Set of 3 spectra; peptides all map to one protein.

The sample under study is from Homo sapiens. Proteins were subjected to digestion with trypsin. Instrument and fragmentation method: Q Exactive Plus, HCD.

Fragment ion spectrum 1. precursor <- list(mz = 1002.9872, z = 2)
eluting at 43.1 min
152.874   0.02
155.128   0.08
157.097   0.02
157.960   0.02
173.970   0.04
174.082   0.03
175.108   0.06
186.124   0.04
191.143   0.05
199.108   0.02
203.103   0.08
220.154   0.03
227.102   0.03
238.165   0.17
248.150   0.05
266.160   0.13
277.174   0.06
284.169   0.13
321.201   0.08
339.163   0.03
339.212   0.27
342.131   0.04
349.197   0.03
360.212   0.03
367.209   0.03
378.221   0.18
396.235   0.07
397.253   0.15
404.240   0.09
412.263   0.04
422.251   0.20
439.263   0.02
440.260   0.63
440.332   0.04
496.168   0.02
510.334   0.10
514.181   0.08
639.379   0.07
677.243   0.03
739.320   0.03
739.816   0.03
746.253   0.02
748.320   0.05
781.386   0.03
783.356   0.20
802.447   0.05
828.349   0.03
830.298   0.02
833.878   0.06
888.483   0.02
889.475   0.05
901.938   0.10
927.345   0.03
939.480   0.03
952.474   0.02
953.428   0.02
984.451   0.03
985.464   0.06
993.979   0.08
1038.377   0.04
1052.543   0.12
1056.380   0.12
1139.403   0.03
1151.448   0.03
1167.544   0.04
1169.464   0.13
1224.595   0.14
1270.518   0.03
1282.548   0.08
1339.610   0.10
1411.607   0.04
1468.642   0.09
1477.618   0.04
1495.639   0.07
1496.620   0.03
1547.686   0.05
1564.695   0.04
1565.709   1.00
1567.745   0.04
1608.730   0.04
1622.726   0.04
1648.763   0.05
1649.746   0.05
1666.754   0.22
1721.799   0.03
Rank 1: TTK(+8.01)TPEDGDYSYEIIEK(+8.01)
Estimated probability: 99%
Assigned peaks: {"155.128": "y1", "284.169": "y2", "397.253": "y3", "510.334": "y4", "639.379": "y5", "802.447": "y6", "889.475": "y7", "1052.543": "y8", "1224.595": "y10", "1339.610": "y11", "1468.642": "y12", "1565.709": "y13", "783.356": "y13^2", "1666.754": "y14", "833.878": "y14^2", "901.938": "y15^2", "952.474": "y16^2", "203.103": "b2", "339.212": "b3", "440.260": "b4", "781.386": "b7", "953.428": "b9", "1495.639": "b13", "748.320": "b13^2", "1608.730": "b14", "1721.799": "b15", "266.160": "y2-18", "1547.686": "y13-18", "1648.763": "y14-18", "1649.746": "y14-17", "321.201": "b3-18", "422.251": "b4-18", "1477.618": "b13-18", "739.320": "b13-18^2", "739.816": "b13-17^2", "175.108": "a2", "412.263": "a4", "993.979": "precursor-18^2", "199.108": "internal TP", "220.154": "internal TK(+8.01)-18", "227.102": "internal PE", "238.165": "internal TK(+8.01)", "342.131": "internal PED", "514.181": "internal PEDGD", "677.243": "internal PEDGDY"}

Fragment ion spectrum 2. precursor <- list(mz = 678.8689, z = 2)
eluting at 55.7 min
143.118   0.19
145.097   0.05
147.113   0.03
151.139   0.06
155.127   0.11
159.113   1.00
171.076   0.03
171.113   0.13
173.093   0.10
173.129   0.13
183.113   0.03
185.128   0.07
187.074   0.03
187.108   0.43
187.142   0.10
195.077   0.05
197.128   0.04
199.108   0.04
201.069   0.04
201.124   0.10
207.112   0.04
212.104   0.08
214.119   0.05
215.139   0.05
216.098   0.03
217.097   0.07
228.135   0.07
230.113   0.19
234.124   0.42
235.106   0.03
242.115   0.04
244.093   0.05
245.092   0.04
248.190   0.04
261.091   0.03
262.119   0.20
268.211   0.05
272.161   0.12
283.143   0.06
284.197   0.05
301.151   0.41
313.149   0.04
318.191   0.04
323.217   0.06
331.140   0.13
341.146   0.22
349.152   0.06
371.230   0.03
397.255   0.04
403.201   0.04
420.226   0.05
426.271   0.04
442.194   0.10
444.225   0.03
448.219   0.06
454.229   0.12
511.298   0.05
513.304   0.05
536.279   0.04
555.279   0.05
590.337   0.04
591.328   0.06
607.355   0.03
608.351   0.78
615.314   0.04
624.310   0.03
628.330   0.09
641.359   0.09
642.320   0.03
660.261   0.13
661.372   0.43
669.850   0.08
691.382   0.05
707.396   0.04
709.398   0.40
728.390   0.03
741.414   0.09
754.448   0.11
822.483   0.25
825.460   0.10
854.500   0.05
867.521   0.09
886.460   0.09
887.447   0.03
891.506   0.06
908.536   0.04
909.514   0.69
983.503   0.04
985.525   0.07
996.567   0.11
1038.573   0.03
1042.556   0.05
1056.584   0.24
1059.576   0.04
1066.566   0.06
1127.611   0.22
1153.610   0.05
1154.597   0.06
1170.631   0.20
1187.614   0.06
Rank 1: SVNFSLTPNEIK(+8.01)
Estimated probability: 99%
Assigned peaks: {"155.127": "y1", "268.211": "y2", "397.255": "y3", "511.298": "y4", "608.351": "y5", "709.398": "y6", "822.483": "y7", "909.514": "y8", "1056.584": "y9", "1170.631": "y10", "187.108": "b2", "301.151": "b3", "448.219": "b4", "590.337": "y5-18", "591.328": "y5-17", "691.382": "y6-18", "891.506": "y8-18", "1038.573": "y9-18", "1153.610": "y10-17", "283.143": "b3-18", "159.113": "a2", "420.226": "a4", "171.113": "internal TP-28", "173.129": "internal SL-28", "183.113": "internal SL-18", "197.128": "internal LT-18", "199.108": "internal TP", "201.124": "internal SL", "212.104": "internal PN", "214.119": "internal VN", "215.139": "internal LT", "216.098": "internal NE-28", "234.124": "internal NF-28", "244.093": "internal NE", "262.119": "internal NF", "313.149": "internal TPN", "331.140": "internal NFS-18", "341.146": "internal PNE", "349.152": "internal NFS", "442.194": "internal TPNE", "454.229": "internal PNEI"}

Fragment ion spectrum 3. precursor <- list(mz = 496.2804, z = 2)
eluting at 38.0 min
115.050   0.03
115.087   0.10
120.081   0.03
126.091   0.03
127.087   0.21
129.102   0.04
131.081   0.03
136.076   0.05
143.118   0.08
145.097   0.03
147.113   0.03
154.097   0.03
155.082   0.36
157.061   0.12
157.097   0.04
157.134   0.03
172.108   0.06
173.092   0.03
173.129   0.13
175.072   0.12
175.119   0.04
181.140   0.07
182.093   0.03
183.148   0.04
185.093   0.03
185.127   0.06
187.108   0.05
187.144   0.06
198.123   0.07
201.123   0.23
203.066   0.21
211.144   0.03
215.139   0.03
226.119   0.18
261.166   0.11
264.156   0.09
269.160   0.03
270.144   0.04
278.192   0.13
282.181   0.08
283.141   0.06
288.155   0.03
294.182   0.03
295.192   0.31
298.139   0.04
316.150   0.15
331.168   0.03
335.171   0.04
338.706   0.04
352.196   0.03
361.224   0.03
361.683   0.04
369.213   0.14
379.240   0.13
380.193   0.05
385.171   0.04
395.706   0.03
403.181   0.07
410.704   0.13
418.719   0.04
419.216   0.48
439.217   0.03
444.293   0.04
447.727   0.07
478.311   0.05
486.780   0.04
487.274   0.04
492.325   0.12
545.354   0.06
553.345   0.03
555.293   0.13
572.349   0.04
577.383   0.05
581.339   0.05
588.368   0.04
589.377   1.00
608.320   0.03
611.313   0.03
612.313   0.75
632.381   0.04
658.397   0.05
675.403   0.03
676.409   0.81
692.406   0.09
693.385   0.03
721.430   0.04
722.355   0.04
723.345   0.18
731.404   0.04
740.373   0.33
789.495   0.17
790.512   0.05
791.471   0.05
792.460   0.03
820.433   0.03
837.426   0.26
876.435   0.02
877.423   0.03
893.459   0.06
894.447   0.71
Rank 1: SDISPLTPR(+6.02)
Estimated probability: 99%
Assigned peaks: {"181.140": "y1", "278.192": "y2", "379.240": "y3", "492.325": "y4", "589.377": "y5", "295.192": "y5^2", "676.409": "y6", "338.706": "y6^2", "789.495": "y7", "203.066": "b2", "316.150": "b3", "403.181": "b4", "261.166": "y2-17", "572.349": "y5-17", "658.397": "y6-18", "298.139": "b3-18", "385.171": "b4-18", "175.072": "a2", "288.155": "a3", "487.274": "precursor-18^2"}

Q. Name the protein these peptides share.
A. Microtubule-associated protein 1B (MAP1B, P46821).